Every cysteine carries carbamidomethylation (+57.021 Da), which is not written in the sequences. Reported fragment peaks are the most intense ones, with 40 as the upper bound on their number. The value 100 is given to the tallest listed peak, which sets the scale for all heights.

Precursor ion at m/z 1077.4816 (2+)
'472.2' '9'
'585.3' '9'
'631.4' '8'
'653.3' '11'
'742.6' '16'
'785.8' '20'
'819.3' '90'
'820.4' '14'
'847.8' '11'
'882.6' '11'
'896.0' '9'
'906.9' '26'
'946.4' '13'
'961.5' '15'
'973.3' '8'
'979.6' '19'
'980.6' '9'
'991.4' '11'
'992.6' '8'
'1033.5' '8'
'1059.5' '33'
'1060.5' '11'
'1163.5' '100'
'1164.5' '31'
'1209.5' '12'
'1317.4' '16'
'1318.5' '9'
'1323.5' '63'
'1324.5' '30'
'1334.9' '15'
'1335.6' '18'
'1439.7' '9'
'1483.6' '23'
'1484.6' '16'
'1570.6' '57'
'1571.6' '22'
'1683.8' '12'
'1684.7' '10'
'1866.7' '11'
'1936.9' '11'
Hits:
1. ELVELSCCPSCPSSSTAAAK: 90%
Share of listed intensity explained: 80%; From protein: MMS19 nucleotide excision repair protein (MMS19, A0A8I3Q3W9); Position in protein: 932-951; Taxon: Canis lupus; Precursor neutral mass: 2152.949 Da; Residues the ladder does not order: E1-V3, P9-S10, P12-A18, A19-K20
Peak annotations:
  653.3 b6-18
  742.6 y14(2+)
  785.8 y15(2+)
  819.3 y9
  820.4 y9 isotope
  906.9 y17(2+)
  961.5 y10-18
  973.3 b8-18
  979.6 y10
  980.6 y10 isotope
  991.4 b8
  992.6 b8 isotope
  1163.5 y12
  1164.5 y12 isotope
  1317.4 b11-18
  1318.5 b11-18 isotope
  1323.5 y13
  1324.5 y13 isotope
  1335.6 b11
  1483.6 y14
  1484.6 y14 isotope
  1570.6 y15
  1571.6 y15 isotope
  1683.8 y16
  1684.7 y16 isotope
  1936.9 b18

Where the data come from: The sample comes from Canis lupus familiaris. Digested with trypsin. Instrument used: LTQ Orbitrap Elite. Low-resolution MS/MS; allow 0.5 m/z on fragment masses.